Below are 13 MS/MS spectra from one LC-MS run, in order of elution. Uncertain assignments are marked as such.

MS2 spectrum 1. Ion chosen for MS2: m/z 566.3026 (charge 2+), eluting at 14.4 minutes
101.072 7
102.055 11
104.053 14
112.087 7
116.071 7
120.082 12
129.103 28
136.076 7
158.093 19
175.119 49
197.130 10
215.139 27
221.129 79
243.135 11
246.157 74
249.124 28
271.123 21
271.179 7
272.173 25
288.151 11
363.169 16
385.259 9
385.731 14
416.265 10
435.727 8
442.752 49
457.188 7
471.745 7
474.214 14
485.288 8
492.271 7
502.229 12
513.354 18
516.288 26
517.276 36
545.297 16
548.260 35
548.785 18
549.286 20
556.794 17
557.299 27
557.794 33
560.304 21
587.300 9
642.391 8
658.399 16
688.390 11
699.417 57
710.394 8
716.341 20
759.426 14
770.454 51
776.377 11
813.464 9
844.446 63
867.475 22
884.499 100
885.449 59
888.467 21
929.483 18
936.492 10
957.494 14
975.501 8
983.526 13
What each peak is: 175.119 [y1+ +R] | 246.157 [y2+ +A] | 688.390 [y5+ +KWQ] | 759.426 [y6+ +A] | 888.467 [y7+ +E] | 243.135 [b2+ +EI] | 885.449 [b7+] | 158.093 [y1-NH3+] | 492.271 [y8-H2O++] | 102.055 [a1+] | 215.139 [a2+] | 556.794 [precursor-H2O++] | 101.072 [Imm-Q] | 112.087 [Imm-R-NH3] | 557.299 [precursor-H2O++ iso1]
Proposed sequence: EIEAKWQAR picked at isotope +1 (99%)
Mods: none | Explained intensity: 25% | Backbone bonds with an ion: 5 of 8

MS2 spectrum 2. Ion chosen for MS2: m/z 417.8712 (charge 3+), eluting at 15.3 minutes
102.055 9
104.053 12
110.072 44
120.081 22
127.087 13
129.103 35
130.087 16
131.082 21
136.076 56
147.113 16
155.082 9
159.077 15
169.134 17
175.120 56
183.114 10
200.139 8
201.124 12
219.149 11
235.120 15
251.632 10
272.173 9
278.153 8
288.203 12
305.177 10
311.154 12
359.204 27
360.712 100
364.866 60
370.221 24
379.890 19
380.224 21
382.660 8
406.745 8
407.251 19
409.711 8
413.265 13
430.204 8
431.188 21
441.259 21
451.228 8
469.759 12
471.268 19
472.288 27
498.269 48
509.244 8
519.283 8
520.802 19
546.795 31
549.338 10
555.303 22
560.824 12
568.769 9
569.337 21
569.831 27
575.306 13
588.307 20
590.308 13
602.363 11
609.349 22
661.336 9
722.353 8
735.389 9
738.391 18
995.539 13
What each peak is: 147.113 [y1+ +K] | 278.153 [y2+ +M] | 722.353 [y5+ +EW(ox)L] | 430.204 [y6++ +H] | 509.244 [y8++ +TG] | 235.120 [b2+ +PH] | 431.188 [b7++] | 129.103 [y1-H2O+] | 130.087 [y1-NH3+] | 575.306 [y4-H2O+] | 568.769 [y9-H2O++] | 102.055 [Imm-E] | 104.053 [Imm-M] | 110.072 [Imm-H]
Proposed sequence: PHTGHEW(ox)LMK (55%) / none of these (45%)

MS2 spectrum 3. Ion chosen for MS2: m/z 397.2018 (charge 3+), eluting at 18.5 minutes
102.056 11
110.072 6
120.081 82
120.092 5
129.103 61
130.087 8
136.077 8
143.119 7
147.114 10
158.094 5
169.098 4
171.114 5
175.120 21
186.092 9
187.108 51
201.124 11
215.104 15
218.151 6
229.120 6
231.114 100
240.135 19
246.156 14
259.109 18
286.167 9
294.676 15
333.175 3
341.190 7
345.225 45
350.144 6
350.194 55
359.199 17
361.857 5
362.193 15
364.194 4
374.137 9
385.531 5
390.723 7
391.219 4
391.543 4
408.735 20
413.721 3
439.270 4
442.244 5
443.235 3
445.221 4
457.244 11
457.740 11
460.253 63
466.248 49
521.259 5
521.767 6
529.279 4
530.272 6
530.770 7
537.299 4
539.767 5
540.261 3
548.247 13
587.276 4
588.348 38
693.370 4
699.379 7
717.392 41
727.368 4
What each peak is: 175.120 [y1+ +R] | 345.225 [y3+ +GI] | 460.253 [y4+ +D] | 588.348 [y5+ +K] | 294.676 [y5++] | 717.392 [y6+ +E] | 359.199 [y6++] | 408.735 [y7++ +V] | 457.244 [y8++ +D(-h2o)] | 374.137 [b3+ +EFD(-h2o)] | 158.094 [y1-NH3+] | 442.244 [y4-H2O+] | 286.167 [y5-NH3++] | 699.379 [y6-H2O+] | 350.194 [y6-H2O++] | 521.767 [y9-H2O++] | 259.109 [b2-H2O+] | 102.056 [a1+] | 143.119 [GI-CO internal] | 171.114 [GI internal] | 201.124 [VE-CO internal] | 229.120 [VE internal] | 120.081 [Imm-F]
Proposed sequence: EFD(-h2o)VEKDGIR (60%) / E(-h2o)FDVEKDGIR (30%)

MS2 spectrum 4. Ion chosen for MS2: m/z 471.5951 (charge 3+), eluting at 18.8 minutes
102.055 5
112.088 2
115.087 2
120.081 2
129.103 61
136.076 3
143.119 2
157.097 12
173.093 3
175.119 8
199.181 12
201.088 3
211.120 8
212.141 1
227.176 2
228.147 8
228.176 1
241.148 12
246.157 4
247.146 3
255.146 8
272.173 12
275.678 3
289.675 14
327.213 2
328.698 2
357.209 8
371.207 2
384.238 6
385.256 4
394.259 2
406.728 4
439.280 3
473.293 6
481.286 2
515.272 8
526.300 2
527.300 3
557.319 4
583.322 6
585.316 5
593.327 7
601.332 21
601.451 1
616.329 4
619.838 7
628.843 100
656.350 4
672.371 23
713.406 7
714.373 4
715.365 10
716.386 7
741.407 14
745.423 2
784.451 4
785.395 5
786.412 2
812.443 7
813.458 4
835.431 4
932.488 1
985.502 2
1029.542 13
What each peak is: 175.119 [y1+ +R] | 932.488 [y7+] | 1029.542 [y8+ +P] | 515.272 [y8++] | 593.327 [y9++ +R] | 628.843 [y10++ +A] | 157.097 [b2+ +GV] | 384.238 [b4+ +AR] | 481.286 [b5+ +P] | 241.148 [b5++] | 619.838 [b11++] | 129.103 [a2+] | 228.147 [AR internal] | 327.213 [VAR internal] | 102.055 [Imm-E] | 112.088 [Imm-R-NH3]
Proposed sequence: GVARPW(ox)DVELVR (35%) / none of these (65%)

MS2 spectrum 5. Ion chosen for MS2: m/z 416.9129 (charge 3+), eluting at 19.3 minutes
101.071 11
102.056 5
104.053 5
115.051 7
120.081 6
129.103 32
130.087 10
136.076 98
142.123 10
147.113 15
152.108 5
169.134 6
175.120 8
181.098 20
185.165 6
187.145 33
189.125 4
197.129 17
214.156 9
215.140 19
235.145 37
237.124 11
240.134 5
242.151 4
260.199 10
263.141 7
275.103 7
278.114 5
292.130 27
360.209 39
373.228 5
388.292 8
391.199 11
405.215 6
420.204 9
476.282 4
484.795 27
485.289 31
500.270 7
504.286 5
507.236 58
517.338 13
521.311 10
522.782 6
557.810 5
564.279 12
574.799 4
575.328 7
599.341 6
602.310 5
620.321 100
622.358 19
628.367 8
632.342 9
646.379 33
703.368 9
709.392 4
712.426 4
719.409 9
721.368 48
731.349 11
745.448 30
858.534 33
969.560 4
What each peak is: -
Proposed sequence: no peptide assigned

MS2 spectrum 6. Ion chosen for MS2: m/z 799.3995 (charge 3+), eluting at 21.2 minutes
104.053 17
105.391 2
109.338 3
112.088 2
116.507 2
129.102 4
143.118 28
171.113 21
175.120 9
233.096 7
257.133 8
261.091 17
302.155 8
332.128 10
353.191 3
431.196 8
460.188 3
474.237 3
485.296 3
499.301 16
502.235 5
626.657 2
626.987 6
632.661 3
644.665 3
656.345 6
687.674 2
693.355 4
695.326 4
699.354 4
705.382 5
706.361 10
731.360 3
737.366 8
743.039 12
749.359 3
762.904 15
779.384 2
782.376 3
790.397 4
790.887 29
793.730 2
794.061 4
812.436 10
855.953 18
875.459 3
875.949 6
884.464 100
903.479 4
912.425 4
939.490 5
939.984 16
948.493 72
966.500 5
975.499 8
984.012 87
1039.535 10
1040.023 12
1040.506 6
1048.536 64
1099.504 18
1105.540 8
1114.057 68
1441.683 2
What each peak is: -
Proposed sequence: no reliable match

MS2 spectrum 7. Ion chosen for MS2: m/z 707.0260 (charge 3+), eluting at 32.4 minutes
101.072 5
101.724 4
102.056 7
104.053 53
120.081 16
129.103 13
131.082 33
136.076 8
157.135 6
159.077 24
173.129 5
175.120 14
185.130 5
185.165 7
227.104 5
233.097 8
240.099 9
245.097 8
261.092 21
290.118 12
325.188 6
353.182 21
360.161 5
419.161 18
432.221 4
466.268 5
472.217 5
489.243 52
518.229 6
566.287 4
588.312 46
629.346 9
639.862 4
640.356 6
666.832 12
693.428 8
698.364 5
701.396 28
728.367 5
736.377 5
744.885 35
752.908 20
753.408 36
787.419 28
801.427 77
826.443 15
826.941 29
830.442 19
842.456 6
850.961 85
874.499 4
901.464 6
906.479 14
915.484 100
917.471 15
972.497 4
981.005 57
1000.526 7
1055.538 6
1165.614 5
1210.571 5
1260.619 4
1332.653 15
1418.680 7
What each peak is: 175.120 [y1+ +R] | 787.419 [y7+] | 915.484 [y8+ +Q] | 566.287 [y10++ +SE] | 1418.680 [y13+ +DAT] | 1055.538 [b10-H2O+] | 185.165 [a2+] | 101.072 [Imm-Q] | 102.056 [Imm-E] | 104.053 [Imm-M]
Proposed sequence: IVVMQQDATSEQVEAVVDR picked at isotope +2 (35%) / none of these (65%)

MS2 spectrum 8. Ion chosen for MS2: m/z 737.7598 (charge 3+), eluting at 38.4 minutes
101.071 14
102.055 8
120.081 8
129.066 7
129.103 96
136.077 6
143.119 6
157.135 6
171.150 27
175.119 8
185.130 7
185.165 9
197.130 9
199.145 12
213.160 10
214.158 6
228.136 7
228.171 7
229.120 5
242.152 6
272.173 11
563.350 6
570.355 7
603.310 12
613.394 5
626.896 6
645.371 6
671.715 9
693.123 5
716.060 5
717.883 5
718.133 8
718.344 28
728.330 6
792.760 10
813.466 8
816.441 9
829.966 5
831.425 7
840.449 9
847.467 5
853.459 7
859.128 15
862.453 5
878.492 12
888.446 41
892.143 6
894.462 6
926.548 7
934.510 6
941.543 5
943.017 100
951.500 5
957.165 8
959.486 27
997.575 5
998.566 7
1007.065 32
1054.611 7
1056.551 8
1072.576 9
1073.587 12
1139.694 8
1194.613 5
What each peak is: 175.119 [y1+ +R] | 603.310 [y5+] | 718.344 [y6+ +D] | 831.425 [y7+ +I] | 888.446 [y8+ +G] | 959.486 [y9+ +A] | 1072.576 [y10+ +L] | 943.017 [y17++] | 1007.065 [y18++ +K] | 671.715 [y18+++] | 199.145 [b2+ +VV] | 1139.694 [b10+] | 570.355 [b10++] | 626.896 [b11++ +L] | 934.510 [y17-NH3++] | 171.150 [a2+] | 101.071 [AG-CO internal] | 129.066 [AG internal] | 157.135 [LA-CO internal] | 185.130 [LA internal] | 228.171 [VK internal] | 229.120 [ID internal] | 242.152 [LAG internal] | 102.055 [Imm-E] | 120.081 [Imm-F]
Proposed sequence: VVKPGRILFELAGIDEEVAR (90%)
Mods: none | Explained intensity: 53% | Backbone bonds with an ion: 9 of 19 | Cleavage: one end was not made by the enzyme

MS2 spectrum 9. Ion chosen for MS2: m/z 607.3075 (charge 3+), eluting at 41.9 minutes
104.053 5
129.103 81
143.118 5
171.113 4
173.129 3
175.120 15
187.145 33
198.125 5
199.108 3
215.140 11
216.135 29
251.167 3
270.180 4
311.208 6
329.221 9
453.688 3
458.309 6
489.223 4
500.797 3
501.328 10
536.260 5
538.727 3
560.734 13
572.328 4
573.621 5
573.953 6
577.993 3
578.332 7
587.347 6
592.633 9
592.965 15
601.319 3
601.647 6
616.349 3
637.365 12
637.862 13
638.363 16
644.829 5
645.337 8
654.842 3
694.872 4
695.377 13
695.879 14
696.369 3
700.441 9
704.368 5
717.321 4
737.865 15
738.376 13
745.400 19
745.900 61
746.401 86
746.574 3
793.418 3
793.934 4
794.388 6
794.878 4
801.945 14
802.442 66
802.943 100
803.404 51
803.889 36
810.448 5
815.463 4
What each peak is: 175.120 [y1+ +R] | 458.309 [y4+ +ALV] | 587.347 [y5+ +E] | 700.441 [y6+ +L] | 815.463 [y7+ +D] | 737.865 [y14++] | 803.404 [y15++ +M] | 573.621 [y16+++ +L] | 215.140 [b2+ +TL] | 794.388 [y15-H2O++] | 794.878 [y15-NH3++] | 187.145 [a2+] | 104.053 [Imm-M] | 573.953 [y16+++ iso1]
Proposed sequence: TLMGEPAPAVDLEALVR with a potassium ion in place of a proton (+37.956 Da); the site is not settled (40%) / none of these (60%)

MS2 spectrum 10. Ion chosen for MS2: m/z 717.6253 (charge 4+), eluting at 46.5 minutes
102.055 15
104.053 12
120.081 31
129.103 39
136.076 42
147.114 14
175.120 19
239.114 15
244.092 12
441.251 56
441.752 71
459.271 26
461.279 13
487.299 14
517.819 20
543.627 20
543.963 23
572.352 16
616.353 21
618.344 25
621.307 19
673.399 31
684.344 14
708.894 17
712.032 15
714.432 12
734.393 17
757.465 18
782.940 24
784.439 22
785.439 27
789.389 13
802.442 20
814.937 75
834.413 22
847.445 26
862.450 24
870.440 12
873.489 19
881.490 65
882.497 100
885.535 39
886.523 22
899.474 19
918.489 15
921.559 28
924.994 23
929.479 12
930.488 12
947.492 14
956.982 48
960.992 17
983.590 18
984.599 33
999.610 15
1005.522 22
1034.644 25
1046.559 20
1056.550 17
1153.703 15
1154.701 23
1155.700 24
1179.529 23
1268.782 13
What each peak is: 175.120 [y1+ +R] | 621.307 [y5+] | 734.393 [y6+ +L] | 862.450 [y7+ +Q] | 1046.559 [y9+ +AI] | 708.894 [y12++ +LEK] | 814.937 [y14++ +PD] | 543.627 [y14+++] | 960.992 [y16++ +YE] | 834.413 [b6+] | 947.492 [b7+ +I] | 712.032 [b17+++] | 782.940 [y14-CH4SO++] | 870.440 [y15-H2O++] | 929.479 [b7-H2O+] | 930.488 [b7-NH3+] | 102.055 [Imm-E] | 104.053 [Imm-M] | 120.081 [Imm-F] | 136.076 [Imm-Y] | 543.963 [y14+++ iso1]
Proposed sequence: QIKDW(ox)FIYEPDLEKAIQLGM(ox)ELR (35%) / none of these (65%)

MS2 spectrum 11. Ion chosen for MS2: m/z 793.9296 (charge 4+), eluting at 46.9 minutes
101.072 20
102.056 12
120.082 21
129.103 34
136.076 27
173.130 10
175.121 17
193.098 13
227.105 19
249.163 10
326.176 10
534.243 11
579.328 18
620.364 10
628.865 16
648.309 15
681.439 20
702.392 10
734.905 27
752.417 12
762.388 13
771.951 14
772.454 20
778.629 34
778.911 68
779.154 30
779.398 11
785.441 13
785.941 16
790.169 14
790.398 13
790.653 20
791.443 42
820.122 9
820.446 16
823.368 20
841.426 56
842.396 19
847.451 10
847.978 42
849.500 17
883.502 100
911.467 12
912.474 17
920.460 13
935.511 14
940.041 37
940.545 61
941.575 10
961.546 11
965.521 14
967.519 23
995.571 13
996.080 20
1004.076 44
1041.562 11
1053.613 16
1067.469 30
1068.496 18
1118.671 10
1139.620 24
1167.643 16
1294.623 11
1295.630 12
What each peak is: -
Proposed sequence: unidentified

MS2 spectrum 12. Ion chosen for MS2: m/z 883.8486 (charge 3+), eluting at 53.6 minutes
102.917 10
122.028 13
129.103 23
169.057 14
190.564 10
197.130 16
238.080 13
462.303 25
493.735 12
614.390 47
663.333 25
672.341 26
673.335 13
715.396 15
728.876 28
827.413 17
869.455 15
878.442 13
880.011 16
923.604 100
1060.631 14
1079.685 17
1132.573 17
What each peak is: 614.390 [y6+] | 923.604 [y9+ +PVI] | 462.303 [y9++] | 1079.685 [y11+ +GV] | 672.341 [b12++] | 728.876 [b13++ +L] | 129.103 [y1-H2O+] | 663.333 [b12-H2O++] | 197.130 [VP internal]
Proposed sequence: MGIEVDVDRLSQLLGVPVIPTVAVK picked at isotope +1 (60%) / none of these (40%)

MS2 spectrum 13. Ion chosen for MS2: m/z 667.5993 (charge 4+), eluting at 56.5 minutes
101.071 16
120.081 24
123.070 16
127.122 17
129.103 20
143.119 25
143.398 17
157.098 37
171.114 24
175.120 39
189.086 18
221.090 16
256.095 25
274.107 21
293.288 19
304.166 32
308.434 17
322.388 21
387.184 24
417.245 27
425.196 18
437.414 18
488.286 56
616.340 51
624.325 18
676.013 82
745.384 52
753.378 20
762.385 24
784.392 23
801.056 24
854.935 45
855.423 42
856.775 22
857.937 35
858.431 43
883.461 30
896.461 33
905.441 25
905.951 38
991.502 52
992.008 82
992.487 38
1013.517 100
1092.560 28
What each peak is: 175.120 [y1+ +R] | 304.166 [y2+ +E] | 417.245 [y3+ +I] | 488.286 [y4+ +A] | 616.340 [y5+ +Q] | 745.384 [y6+ +E] | 784.392 [y14++] | 857.937 [y15++ +F] | 1013.517 [y18++ +PTI] | 157.098 [b2+ +VG] | 905.951 [y16-NH3++] | 624.325 [b7-H2O+] | 129.103 [a2+] | 256.095 [DTG-H2O internal] | 274.107 [DTG internal] | 101.071 [Imm-Q] | 120.081 [Imm-F] | 858.431 [y15++ iso1]
Proposed sequence: VGLDTGVPTIFGIITADTLEQAIER plus a potassium ion in place of a proton (+37.956 Da), site not determined (40%) / none of these (60%)

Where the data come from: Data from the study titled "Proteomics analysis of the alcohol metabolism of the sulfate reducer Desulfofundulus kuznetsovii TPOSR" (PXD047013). Sample from Desulfofundulus sp. TPOSR. The sample: strain: TPOSR (DSM 110707); genome: GCF_011393055.1; material: cells; treatment: lactate (20 mM) as electron donor; time: mid-exponential phase. The digestion used trypsin. MS2 spectra: HCD, acquired on Orbitrap Exploris 480.